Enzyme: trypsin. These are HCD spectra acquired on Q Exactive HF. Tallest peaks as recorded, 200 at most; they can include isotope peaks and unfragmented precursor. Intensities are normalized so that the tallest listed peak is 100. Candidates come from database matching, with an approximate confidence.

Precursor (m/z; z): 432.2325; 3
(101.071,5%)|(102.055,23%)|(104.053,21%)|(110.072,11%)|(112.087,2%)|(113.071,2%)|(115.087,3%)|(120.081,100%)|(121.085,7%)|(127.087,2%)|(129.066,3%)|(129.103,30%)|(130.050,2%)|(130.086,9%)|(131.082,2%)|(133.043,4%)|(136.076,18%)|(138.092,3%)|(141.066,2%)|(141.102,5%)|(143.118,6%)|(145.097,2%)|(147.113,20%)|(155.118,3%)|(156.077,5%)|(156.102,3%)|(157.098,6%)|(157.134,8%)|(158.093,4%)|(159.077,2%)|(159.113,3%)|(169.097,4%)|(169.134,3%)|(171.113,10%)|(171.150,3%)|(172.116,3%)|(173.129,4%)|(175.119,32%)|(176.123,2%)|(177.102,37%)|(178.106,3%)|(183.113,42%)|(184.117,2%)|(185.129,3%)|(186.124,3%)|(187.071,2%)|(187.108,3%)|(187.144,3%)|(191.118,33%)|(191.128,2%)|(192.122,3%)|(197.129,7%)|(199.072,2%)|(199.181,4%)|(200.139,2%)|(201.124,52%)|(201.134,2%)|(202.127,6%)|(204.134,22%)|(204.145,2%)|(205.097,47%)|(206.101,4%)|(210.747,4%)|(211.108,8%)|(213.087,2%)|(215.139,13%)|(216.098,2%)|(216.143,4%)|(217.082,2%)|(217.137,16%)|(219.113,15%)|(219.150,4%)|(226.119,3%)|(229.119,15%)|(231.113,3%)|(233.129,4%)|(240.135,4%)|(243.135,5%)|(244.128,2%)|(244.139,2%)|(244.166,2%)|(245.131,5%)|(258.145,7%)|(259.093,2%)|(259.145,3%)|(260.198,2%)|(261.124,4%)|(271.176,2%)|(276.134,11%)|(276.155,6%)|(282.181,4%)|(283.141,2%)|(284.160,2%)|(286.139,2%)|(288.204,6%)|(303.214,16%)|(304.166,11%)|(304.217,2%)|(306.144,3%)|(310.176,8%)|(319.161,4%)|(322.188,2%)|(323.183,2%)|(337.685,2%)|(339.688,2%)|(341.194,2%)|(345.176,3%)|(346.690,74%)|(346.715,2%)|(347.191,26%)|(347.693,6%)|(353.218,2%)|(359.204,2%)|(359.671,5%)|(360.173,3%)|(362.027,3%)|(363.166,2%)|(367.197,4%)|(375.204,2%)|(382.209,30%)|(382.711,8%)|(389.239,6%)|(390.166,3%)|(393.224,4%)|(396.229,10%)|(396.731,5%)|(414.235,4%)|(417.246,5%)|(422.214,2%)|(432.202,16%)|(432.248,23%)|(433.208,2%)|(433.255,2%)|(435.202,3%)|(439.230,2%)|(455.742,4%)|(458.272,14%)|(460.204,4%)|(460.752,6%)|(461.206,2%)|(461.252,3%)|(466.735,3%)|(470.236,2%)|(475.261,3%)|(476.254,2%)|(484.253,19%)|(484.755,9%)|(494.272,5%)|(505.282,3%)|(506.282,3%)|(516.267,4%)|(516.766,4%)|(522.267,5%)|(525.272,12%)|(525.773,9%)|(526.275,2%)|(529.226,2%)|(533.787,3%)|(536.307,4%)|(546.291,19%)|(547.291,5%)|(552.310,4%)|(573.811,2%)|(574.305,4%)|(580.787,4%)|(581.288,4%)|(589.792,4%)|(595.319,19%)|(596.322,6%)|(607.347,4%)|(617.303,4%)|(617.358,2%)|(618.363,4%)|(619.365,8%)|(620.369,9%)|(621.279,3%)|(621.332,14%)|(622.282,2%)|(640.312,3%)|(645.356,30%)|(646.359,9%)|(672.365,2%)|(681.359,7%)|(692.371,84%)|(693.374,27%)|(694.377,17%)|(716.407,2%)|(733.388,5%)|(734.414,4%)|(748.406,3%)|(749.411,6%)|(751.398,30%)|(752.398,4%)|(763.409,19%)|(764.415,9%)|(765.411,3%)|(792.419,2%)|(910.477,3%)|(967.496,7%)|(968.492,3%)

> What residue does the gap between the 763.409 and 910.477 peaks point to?
Spacing 147.068 -> phenylalanine (F), residue mass 147.068.

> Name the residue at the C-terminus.
R, that is, arginine.

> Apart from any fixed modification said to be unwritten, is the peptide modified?
None to report.

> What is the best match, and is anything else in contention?
EVVGFAPYEKR
Conf.: 99%
Lower-ranked matches: nothing close

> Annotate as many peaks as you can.
102.055 is a1, 112.087 is R-NH3 immonium, 120.081 is F immonium, 121.085 is F immonium isotope, 129.103 is int. VG-CO, 136.076 is Y immonium, 141.102 is int. AP-CO, 157.098 is int. VG, 158.093 is y1-NH3, 169.097 is int. AP, 175.119 is y1, 176.123 is y1 isotope, 177.102 is int. GF-CO, 178.106 is int. GF-CO isotope, 191.118 is int. FA-CO, 192.122 is int. FA-CO isotope, 201.124 is a2, 202.127 is a2 isotope, 205.097 is int. GF, 206.101 is int. GF isotope, 211.108 is b2-H2O, 219.113 is int. FA, 229.119 is b2, 233.129 is int. PY-CO, 240.135 is int. EK-H2O, 258.145 is int. EK, 261.124 is int. PY, 276.134 is int. GFA, 303.214 is y2, 304.166 is int. VGF, 304.217 is y2 isotope, 310.176 is b3-H2O, 337.685 is y5-H2O^2+, 346.690 is y5^2+, 347.191 is y5^2+ isotope, 347.693 is y5^2+ 2nd isotope, 367.197 is b4-H2O, 375.204 is int. VGFA, 382.209 is y6^2+, 382.711 is y6^2+ isotope, 390.166 is int. PYE, 455.742 is y7^2+, 461.206 is int. APYE, 484.253 is y8^2+, 484.755 is y8^2+ isotope, 525.272 is y9-NH3^2+, 525.773 is y9-NH3^2+ isotope, 526.275 is y9-NH3^2+ 2nd isotope, 533.787 is y9^2+, 595.319 is y4, 596.322 is y4 isotope, 692.371 is y5, 693.374 is y5 isotope, 694.377 is y5 2nd isotope, 763.409 is y6, 764.415 is y6 isotope, 910.477 is y7, 967.496 is y8, 968.492 is y8 isotope

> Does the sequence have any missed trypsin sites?
The sequence shows 1: after K10.

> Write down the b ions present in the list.
b2.